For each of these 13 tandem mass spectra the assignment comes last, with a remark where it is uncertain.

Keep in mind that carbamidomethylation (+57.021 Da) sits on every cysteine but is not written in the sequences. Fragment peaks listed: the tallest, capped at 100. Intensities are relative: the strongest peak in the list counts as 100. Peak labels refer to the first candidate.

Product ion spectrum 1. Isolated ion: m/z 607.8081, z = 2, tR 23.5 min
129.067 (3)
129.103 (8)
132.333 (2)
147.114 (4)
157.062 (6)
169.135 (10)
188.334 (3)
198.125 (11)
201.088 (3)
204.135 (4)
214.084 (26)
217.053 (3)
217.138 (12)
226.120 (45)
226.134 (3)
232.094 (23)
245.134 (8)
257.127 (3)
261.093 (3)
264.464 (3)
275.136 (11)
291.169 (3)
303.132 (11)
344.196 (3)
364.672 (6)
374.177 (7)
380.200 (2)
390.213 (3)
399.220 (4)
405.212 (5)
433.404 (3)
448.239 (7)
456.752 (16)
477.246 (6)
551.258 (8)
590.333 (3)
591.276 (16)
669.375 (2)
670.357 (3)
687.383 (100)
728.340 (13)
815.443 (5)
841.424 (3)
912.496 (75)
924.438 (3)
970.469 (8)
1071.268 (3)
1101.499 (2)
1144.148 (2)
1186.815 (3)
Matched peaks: 390.213 (y4), 477.246 (y5), 590.333 (y6), 687.383 (y7), 344.196 (y7 2+), 815.443 (y8), 912.496 (y9), 456.752 (y9 2+), 232.094 (b3), 303.132 (b4), 669.375 (y7-H2O), 670.357 (y7-NH3), 399.220 (y8-H2O 2+), 448.239 (y9-NH3 2+), 157.062 (b2-H2O), 214.084 (b3-H2O), 275.136 (a4), 129.067 (int. GA), 198.125 (int. PQ-CO), 226.120 (int. PQ)
Rank 1: SSGAPQPLSGASR
Estimated confidence: 99%
Organism: Trichoplusia ni
Neutral mass: 1213.602 Da

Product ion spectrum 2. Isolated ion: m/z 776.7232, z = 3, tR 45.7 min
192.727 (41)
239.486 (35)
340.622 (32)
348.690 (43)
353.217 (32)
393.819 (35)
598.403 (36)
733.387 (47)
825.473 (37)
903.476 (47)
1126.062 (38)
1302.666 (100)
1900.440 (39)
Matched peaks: 733.387 (y6), 903.476 (y8), 1302.666 (y12)
Rank 1: QNSGPVLVCAPSNTAVDQLTEK
Estimated confidence: 60%
Neutral mass: 2327.148 Da

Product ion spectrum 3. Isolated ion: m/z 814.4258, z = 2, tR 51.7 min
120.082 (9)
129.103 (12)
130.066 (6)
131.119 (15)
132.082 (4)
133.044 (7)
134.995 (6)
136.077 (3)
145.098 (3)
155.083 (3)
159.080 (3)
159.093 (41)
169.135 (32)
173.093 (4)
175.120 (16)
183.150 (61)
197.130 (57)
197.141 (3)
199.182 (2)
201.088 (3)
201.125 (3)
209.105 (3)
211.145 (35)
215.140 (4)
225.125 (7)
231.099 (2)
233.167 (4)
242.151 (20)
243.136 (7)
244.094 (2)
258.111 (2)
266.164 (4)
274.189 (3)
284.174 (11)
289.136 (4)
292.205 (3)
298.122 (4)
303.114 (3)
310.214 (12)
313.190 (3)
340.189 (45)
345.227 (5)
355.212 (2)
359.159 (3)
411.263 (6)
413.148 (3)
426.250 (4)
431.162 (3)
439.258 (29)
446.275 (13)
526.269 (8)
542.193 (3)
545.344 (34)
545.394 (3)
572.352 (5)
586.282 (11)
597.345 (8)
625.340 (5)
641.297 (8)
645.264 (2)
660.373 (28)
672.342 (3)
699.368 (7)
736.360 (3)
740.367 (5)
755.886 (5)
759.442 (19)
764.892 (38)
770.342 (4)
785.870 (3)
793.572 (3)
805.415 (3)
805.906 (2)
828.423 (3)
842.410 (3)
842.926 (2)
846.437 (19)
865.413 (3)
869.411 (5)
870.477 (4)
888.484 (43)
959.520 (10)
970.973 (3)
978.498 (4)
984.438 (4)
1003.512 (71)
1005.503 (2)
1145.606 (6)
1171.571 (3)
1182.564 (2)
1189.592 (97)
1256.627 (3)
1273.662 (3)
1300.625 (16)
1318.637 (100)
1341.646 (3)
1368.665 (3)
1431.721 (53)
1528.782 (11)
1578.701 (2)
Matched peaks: 175.120 (y1), 274.189 (y2), 345.227 (y3), 446.275 (y4), 545.344 (y5), 660.373 (y6), 759.442 (y7), 888.484 (y8), 1003.512 (y9), 1189.592 (y10), 1318.637 (y11), 1431.721 (y12), 1528.782 (y13), 764.892 (y13 2+), 197.130 (b2), 310.214 (b3), 439.258 (b4), 625.340 (b5), 740.367 (b6), 869.411 (b7), 870.477 (y8-H2O), 1171.571 (y10-H2O), 1300.625 (y11-H2O), 755.886 (y13-H2O 2+), 292.205 (b3-H2O), 169.135 (a2), 411.263 (a4), 597.345 (a5), 805.415 (precursor-H2O 2+), 805.906 (precursor-NH3 2+), 145.098 (int. TA-CO), 155.083 (int. TA-H2O), 173.093 (int. TA), 183.150 (int. PI-CO), 201.125 (int. VT), 211.145 (int. PI), 215.140 (int. IE-CO), 225.125 (int. IE-H2O), 243.136 (int. IE), 340.189 (int. PIE), 413.148 (int. EWD-H2O), 431.162 (int. EWD), 526.269 (int. PIEW), 641.297 (int. PIEWD), 770.342 (int. PIEWDE), 159.093 (immonium W)
Rank 1: VPIEWDEVDVTAVR
Estimated confidence: 90%
Organism: Trichoplusia ni
Neutral mass: 1626.837 Da

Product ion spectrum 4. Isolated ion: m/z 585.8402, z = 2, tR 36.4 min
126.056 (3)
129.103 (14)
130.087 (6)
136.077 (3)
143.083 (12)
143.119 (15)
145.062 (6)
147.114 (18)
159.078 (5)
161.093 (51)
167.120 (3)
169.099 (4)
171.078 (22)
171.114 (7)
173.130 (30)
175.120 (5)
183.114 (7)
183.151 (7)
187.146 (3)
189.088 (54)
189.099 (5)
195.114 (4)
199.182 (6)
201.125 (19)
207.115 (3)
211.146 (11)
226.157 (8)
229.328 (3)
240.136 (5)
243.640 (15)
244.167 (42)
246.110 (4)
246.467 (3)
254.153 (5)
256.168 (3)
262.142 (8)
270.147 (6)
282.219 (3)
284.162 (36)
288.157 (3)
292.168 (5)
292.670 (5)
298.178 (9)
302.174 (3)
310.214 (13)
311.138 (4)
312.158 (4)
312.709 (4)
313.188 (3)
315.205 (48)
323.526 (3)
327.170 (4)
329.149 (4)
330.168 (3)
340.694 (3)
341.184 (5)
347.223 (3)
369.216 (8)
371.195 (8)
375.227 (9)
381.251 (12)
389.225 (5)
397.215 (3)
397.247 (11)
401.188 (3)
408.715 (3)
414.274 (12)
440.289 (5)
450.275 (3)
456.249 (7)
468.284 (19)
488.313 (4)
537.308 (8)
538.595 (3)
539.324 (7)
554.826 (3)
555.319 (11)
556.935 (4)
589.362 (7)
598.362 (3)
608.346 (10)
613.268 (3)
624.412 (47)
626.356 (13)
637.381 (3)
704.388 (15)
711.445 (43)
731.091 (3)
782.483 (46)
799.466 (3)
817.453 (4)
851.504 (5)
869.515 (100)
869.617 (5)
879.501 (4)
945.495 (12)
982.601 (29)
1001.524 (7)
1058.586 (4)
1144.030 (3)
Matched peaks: 147.114 (y1), 244.167 (y2), 315.205 (y3), 414.274 (y4), 624.412 (y6), 312.709 (y6 2+), 711.445 (y7), 782.483 (y8), 869.515 (y9), 982.601 (y10), 189.088 (b2), 302.174 (b3), 129.103 (y1-H2O), 130.087 (y1-NH3), 226.157 (y2-H2O), 298.178 (y3-NH3), 397.247 (y4-NH3), 347.223 (y7-H2O 2+), 851.504 (y9-H2O), 171.078 (b2-H2O), 284.162 (b3-H2O), 371.195 (b4-H2O), 161.093 (a2), 143.119 (int. VA-CO), 159.078 (int. SA), 169.099 (int. AP), 171.114 (int. VA), 173.130 (int. SL-CO), 183.114 (int. SL-H2O), 183.151 (int. PL-CO), 201.125 (int. SL), 211.146 (int. PL), 246.110 (int. SAS), 270.147 (int. SLS-H2O), 288.157 (int. SLS), 310.214 (int. PLV), 369.216 (int. ASPL), 381.251 (int. PLVA)
Rank 1: TSLSASPLVAPK
Estimated confidence: 99%
Organism: Trichoplusia ni
Neutral mass: 1169.666 Da

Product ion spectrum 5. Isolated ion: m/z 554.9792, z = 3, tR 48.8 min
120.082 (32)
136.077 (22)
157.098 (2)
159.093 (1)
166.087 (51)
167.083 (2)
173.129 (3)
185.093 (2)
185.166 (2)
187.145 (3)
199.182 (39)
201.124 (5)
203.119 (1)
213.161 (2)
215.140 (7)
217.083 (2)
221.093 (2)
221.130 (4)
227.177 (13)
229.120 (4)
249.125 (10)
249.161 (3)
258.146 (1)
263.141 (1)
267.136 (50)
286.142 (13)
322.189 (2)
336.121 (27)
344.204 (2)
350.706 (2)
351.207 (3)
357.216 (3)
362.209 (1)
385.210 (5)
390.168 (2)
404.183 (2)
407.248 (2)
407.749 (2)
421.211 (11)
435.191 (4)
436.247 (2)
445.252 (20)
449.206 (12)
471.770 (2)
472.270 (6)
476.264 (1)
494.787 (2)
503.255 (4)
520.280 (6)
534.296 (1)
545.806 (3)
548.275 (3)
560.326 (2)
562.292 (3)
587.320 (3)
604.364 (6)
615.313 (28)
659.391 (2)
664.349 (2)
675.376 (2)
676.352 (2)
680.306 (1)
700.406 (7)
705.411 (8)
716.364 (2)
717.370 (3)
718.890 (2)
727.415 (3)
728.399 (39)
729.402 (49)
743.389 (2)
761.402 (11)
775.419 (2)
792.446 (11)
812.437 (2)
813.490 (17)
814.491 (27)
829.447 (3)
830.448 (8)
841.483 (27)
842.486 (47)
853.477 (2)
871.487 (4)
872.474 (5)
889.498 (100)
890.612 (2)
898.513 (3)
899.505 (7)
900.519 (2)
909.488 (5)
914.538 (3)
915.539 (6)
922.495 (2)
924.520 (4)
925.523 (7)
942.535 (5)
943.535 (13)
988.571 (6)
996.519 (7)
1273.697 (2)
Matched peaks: 604.364 (y5), 705.411 (y6), 792.446 (y7), 889.498 (y8), 445.252 (y8 2+), 988.571 (y9), 494.787 (y9 2+), 1273.697 (y12), 718.890 (y13 2+), 775.419 (y14 2+), 227.177 (b2), 562.292 (b5), 675.376 (b6), 871.487 (b8), 344.204 (y6-H2O 2+), 872.474 (y8-NH3), 436.247 (y8-H2O 2+), 853.477 (b8-H2O), 199.182 (a2), 534.296 (a5), 286.142 (int. GDL), 336.121 (int. YGD), 385.210 (int. GDLV), 449.206 (int. LYGD), 136.077 (immonium Y)
Rank 1: LLYGDLVPSTGMIRK
Estimated confidence: 99%
Organism: Trichoplusia ni
Neutral mass: 1661.916 Da

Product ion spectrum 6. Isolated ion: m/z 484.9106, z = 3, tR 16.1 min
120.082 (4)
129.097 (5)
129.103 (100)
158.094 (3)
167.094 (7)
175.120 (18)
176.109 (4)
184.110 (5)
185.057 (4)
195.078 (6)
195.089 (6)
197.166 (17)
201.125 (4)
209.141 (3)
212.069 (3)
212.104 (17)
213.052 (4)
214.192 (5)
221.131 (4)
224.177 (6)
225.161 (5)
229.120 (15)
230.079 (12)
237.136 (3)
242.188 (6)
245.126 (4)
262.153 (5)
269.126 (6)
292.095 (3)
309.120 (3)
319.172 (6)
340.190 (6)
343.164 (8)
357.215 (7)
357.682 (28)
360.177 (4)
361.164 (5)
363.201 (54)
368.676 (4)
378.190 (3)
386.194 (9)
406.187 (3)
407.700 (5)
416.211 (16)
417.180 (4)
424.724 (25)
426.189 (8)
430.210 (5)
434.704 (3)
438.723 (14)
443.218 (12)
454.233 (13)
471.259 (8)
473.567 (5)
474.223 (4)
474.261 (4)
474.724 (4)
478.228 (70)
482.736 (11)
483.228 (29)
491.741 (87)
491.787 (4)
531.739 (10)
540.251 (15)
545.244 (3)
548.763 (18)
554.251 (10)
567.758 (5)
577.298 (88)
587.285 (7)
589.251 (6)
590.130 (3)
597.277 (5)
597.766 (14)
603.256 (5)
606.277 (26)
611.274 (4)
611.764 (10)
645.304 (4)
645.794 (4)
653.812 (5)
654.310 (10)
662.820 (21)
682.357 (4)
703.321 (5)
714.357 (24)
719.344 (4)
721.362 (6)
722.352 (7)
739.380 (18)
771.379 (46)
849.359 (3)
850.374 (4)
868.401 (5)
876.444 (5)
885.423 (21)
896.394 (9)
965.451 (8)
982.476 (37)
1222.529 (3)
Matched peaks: 175.120 (y1), 262.153 (y2), 363.201 (y3), 478.228 (y4), 577.298 (y5), 714.357 (y6), 357.682 (y6 2+), 771.379 (y7), 386.194 (y7 2+), 885.423 (y8), 443.218 (y8 2+), 982.476 (y9), 491.741 (y9 2+), 548.763 (y10 2+), 606.277 (y11 2+), 662.820 (y12 2+), 242.188 (b2), 357.215 (b3), 471.259 (b4), 682.357 (b6), 739.380 (b7), 876.444 (b8), 438.723 (b8 2+), 158.094 (y1-NH3), 245.126 (y2-NH3), 868.401 (y8-NH3), 434.704 (y8-NH3 2+), 965.451 (y9-NH3), 482.736 (y9-H2O 2+), 483.228 (y9-NH3 2+), 540.251 (y10-NH3 2+), 597.277 (y11-H2O 2+), 597.766 (y11-NH3 2+), 653.812 (y12-H2O 2+), 654.310 (y12-NH3 2+), 224.177 (b2-H2O), 225.161 (b2-NH3), 340.190 (b3-NH3), 454.233 (b4-NH3), 721.362 (b7-H2O), 722.352 (b7-NH3), 430.210 (b8-NH3 2+), 587.285 (b11-H2O 2+), 214.192 (a2), 167.094 (int. GH-CO), 184.110 (int. NP-CO), 195.089 (int. GH), 201.125 (int. LD-CO), 209.141 (int. HV-CO), 212.104 (int. NP), 229.120 (int. LD), 230.079 (int. DN), 237.136 (int. HV), 269.126 (int. PNG), 343.164 (int. LDN), 406.187 (int. PNGH)
Rank 1: KLDNPNGHVDTSR
Estimated confidence: 99%
Organism: Trichoplusia ni
Neutral mass: 1451.710 Da

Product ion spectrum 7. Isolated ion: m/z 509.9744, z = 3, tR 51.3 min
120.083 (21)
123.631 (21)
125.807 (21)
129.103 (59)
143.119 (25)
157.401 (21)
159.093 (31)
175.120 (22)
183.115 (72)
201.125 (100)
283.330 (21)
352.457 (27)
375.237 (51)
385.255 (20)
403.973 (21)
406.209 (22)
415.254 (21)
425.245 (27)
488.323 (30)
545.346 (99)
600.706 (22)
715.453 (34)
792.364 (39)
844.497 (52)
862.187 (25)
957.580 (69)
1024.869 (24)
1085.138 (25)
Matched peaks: 175.120 (y1), 375.237 (y3), 488.323 (y4), 545.346 (y5), 715.453 (y7), 844.497 (y8), 957.580 (y9), 425.245 (b4-H2O), 201.125 (a2)
Rank 1: EVLTKLEGLGISIR
Estimated confidence: 99%
Organism: Trichoplusia ni
Neutral mass: 1526.901 Da

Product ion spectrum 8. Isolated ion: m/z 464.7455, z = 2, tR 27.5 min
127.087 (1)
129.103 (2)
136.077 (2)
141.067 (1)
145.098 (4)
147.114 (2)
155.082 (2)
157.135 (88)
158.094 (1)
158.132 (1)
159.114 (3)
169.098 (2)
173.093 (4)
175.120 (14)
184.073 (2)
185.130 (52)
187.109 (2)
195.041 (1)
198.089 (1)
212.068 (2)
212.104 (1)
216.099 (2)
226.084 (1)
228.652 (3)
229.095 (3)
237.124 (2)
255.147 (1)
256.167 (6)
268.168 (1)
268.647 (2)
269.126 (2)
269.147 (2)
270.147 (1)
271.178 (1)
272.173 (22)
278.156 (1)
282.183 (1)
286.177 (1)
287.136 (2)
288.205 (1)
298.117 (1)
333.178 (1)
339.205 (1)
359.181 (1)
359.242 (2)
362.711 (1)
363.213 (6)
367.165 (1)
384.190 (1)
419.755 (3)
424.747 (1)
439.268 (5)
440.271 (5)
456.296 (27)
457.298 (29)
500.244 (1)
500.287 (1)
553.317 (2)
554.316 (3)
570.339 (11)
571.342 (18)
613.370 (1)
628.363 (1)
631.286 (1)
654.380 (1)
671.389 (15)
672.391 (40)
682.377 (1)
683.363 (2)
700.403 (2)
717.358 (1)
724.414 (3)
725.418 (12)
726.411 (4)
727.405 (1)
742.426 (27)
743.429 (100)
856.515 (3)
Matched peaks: 175.120 (y1), 272.173 (y2), 500.287 (y4), 613.370 (y5), 700.403 (y6), 229.095 (b2), 158.094 (y1-NH3), 255.147 (y2-NH3), 212.068 (b2-NH3), 298.117 (b3-H2O)
Rank 1: NNSLIDPR
Estimated confidence: 90%
Organism: Trichoplusia ni
Neutral mass: 927.476 Da

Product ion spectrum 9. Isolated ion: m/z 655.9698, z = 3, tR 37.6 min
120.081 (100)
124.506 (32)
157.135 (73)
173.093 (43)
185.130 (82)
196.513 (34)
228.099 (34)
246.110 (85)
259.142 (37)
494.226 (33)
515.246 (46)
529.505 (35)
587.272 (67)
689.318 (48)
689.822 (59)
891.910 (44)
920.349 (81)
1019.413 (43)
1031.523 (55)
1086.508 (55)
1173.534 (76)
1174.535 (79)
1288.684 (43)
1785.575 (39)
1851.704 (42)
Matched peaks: 515.246 (y8 2+), 1086.508 (y9), 1173.534 (y10), 587.272 (y10 2+), 689.318 (y12 2+), 185.130 (b2), 157.135 (a2), 228.099 (int. ASS-H2O), 246.110 (int. ASS), 120.081 (immonium F), 689.822 (y12 2+ isotope), 1174.535 (y10 isotope)
Rank 1: LASSTEGFSGSDLHELCR
Estimated confidence: 90%
Organism: Trichoplusia ni
Neutral mass: 1964.888 Da

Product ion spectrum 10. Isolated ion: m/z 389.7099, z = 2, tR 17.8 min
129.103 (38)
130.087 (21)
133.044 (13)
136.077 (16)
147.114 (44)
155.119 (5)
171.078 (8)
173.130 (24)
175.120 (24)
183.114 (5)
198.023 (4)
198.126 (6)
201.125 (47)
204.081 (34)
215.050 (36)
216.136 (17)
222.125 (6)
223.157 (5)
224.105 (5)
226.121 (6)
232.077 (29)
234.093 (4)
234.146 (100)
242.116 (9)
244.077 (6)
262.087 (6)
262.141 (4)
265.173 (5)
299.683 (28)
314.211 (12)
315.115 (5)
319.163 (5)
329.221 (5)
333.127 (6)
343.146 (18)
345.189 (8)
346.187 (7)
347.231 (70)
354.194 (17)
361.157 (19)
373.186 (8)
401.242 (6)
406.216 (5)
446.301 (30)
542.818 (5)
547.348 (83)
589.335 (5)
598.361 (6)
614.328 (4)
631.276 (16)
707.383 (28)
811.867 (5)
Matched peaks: 147.114 (y1), 234.146 (y2), 347.231 (y3), 446.301 (y4), 547.348 (y5), 707.383 (y6), 354.194 (y6 2+), 232.077 (b2), 333.127 (b3), 129.103 (y1-H2O), 130.087 (y1-NH3), 216.136 (y2-H2O), 329.221 (y3-H2O), 265.173 (y5-H2O 2+), 345.189 (y6-H2O 2+), 315.115 (b3-H2O), 204.081 (a2), 173.130 (int. TV-CO), 183.114 (int. TV-H2O), 201.125 (int. TV), 234.093 (int. CT-CO), 244.077 (int. CT-H2O), 262.087 (int. CT), 314.211 (int. TVI), 343.146 (int. CTV-H2O), 361.157 (int. CTV), 401.242 (int. TVIS), 133.044 (immonium C(cam))
Rank 1: ACTVISK
Estimated confidence: 99%
Organism: Trichoplusia ni
Neutral mass: 777.405 Da

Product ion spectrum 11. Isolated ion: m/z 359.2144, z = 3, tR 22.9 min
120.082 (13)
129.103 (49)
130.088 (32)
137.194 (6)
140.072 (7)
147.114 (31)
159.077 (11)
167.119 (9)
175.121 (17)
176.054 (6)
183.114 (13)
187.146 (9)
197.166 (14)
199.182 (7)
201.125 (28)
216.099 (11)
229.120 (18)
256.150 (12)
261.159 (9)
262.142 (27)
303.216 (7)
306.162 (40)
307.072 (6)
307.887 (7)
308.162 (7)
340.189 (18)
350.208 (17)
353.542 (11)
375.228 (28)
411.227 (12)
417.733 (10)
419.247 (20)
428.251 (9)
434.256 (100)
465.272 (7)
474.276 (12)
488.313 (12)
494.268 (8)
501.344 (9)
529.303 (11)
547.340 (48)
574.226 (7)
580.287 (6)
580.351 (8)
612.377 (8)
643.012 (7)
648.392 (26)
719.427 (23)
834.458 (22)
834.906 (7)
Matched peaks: 147.114 (y1), 303.216 (y2), 434.256 (y3), 547.340 (y4), 648.392 (y5), 719.427 (y6), 834.458 (y7), 417.733 (y7 2+), 474.276 (y8 2+), 428.251 (b4), 529.303 (b5), 465.272 (b8 2+), 129.103 (y1-H2O), 130.088 (y1-NH3), 340.189 (b3-NH3), 411.227 (b4-NH3), 256.150 (b5-H2O 2+), 353.542 (precursor-NH3 3+), 201.125 (int. LD-CO), 229.120 (int. LD)
Rank 1: KLDATIMRK
Estimated confidence: 99%
Organism: Trichoplusia ni
Neutral mass: 1074.621 Da

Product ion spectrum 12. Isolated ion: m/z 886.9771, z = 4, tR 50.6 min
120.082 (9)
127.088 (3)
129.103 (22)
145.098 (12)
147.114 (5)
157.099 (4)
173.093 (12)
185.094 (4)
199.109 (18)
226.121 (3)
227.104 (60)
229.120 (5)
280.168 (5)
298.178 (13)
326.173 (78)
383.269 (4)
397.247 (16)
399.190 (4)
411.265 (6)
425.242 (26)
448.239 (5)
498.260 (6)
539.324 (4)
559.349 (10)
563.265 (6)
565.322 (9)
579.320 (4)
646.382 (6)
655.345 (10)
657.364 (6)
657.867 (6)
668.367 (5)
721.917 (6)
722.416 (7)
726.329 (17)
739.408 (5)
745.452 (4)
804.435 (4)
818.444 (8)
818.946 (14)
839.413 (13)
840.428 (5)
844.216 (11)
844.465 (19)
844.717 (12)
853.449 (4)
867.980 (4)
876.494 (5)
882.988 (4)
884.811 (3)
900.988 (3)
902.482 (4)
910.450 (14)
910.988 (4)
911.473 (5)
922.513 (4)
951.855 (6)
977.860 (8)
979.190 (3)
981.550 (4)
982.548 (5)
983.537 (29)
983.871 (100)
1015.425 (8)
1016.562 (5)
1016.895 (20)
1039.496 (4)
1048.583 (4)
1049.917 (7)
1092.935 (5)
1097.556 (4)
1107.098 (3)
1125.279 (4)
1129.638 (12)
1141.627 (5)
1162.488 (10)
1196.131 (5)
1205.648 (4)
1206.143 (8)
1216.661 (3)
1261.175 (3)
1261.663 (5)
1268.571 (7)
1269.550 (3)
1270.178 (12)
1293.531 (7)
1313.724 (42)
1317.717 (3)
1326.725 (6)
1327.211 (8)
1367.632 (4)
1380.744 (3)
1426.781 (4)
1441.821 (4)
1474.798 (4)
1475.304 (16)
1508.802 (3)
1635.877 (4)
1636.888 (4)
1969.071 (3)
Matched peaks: 147.114 (y1), 559.349 (y5), 646.382 (y6), 745.452 (y7), 876.494 (y8), 1129.638 (y11), 565.322 (y11 2+), 1216.661 (y12), 1313.724 (y13), 657.364 (y13 2+), 1441.821 (y14), 1048.583 (y20 2+), 1205.648 (y23 2+), 1474.798 (y28 2+), 983.537 (y28 3+), 1016.562 (y29 3+), 173.093 (b2), 399.190 (b4), 498.260 (b5), 129.103 (y1-H2O), 579.320 (b6-H2O), 1317.717 (b13-H2O), 145.098 (a2), 280.168 (int. PSL-H2O), 298.178 (int. PSL), 326.173 (int. PEV), 397.247 (int. VPSL), 411.265 (int. PSLL), 425.242 (int. PEVV), 539.324 (int. PSLLQ), 655.345 (int. PATEQK), 668.367 (int. PSLLQE), 657.867 (y13 2+ isotope), 1206.143 (y23 2+ isotope)
Rank 1: ATPEVVPSLLQEANKPATEQKPSPGVMVSPTTLK
Estimated confidence: 90%
Organism: Trichoplusia ni
Neutral mass: 3543.879 Da

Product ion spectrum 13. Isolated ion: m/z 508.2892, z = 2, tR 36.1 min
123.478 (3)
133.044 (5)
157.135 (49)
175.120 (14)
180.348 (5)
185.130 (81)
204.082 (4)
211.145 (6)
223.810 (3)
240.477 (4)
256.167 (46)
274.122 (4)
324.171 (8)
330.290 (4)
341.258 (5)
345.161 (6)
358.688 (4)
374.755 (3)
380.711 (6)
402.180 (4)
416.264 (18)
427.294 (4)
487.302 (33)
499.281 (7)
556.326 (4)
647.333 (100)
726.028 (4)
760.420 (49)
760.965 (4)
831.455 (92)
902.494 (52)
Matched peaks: 175.120 (y1), 416.264 (y4), 487.302 (y5), 647.333 (y6), 324.171 (y6 2+), 760.420 (y7), 380.711 (y7 2+), 831.455 (y8), 902.494 (y9), 185.130 (b2), 256.167 (b3), 157.135 (a2), 274.122 (int. LC), 345.161 (int. ALC), 402.180 (int. LCAG), 133.044 (immonium C(cam))
Rank 1: IAALCAGLAR
Estimated confidence: 99%
Organism: Trichoplusia ni
Neutral mass: 1014.564 Da

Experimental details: The sample originates from Trichoplusia ni. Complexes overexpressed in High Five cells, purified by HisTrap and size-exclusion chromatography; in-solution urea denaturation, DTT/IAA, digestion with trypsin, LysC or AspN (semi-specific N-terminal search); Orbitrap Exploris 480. Conditions of this sample: strain: High Five cells; material: purified recombinant human UBR4/KCMF1/CALM1 complex with copurified insect proteins; extract: HisTrap affinity and size-exclusion purification. Protein cleavage by trypsin. Note that the data were acquired on Orbitrap Exploris 480 with HCD fragmentation.